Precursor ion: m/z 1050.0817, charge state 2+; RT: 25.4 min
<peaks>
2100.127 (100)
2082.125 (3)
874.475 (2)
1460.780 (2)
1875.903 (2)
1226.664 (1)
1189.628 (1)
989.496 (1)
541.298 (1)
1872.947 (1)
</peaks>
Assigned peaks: 874.475 (y(8)), 1872.947 (y(18)), 541.298 (b(5))
Possible sequences:
* LIQDAVTGLTVNGQITGDKR (prob. 0.60)
* something unlisted (prob. 0.40)
Observed mass: 2098.149 Da

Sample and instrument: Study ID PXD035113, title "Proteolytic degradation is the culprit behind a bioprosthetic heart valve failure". Source organism: Homo sapiens. Cleavage enzyme: trypsin. Instrument used: maXis.